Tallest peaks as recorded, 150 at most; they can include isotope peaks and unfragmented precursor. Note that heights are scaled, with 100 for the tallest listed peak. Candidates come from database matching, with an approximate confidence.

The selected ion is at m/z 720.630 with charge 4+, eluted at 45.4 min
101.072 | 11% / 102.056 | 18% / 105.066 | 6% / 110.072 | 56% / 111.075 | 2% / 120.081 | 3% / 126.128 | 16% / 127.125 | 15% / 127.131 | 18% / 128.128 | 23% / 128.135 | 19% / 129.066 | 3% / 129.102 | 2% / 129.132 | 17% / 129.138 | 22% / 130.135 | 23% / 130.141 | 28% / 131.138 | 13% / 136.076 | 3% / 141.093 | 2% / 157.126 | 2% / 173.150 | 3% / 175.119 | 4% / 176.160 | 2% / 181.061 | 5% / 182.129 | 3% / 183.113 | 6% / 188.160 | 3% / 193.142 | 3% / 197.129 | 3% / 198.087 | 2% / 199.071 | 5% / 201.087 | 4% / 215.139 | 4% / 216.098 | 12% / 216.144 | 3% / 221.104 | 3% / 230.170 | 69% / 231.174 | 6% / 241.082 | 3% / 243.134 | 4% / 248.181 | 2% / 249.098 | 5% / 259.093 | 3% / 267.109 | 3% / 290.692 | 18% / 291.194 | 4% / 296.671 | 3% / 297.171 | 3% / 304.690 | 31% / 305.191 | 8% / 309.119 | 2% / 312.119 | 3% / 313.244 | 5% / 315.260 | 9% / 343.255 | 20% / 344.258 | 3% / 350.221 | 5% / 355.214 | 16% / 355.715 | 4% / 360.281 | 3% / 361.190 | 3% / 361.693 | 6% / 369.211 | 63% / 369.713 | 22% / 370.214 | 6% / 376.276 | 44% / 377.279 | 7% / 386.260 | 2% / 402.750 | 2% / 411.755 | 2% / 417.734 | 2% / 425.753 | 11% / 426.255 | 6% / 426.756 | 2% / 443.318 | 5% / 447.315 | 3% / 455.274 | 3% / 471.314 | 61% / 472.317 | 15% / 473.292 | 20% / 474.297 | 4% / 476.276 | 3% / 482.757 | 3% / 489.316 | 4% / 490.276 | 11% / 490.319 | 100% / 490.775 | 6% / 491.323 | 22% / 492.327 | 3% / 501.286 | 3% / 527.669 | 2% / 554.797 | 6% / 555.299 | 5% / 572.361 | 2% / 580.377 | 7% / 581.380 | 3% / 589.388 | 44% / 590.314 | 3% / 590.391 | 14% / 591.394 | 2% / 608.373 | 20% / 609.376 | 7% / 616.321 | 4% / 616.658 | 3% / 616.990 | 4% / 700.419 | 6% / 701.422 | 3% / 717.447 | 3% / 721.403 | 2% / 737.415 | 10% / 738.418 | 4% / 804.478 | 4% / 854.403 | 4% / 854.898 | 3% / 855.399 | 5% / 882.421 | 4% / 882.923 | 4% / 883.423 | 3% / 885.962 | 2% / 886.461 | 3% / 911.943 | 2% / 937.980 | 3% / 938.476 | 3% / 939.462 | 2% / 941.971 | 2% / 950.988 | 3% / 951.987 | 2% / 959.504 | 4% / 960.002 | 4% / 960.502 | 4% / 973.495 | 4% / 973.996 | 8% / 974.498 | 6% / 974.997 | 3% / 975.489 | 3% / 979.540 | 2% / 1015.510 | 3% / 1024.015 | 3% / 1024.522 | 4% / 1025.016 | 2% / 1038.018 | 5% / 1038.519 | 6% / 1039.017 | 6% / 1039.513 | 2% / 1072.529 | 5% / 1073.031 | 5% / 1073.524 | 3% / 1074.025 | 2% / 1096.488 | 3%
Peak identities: nothing assigned
Peptide call: no reliable match
Measured neutral mass: 2878.491 Da

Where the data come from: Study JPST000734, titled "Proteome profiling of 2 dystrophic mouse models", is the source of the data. The sample was taken from Mus musculus. Sample conditions: strain: C57BL/6 background; material: tibialis anterior muscle; health: mixed: healthy and Duchenne muscular dystrophy models; time: 80 weeks of age; multiplexed genotypes: wild type, mdx, mdx52 (3 mice each); fraction: IEF fraction 38. Protease for the digest: trypsin. Instrument: Q Exactive (fragmentation by HCD).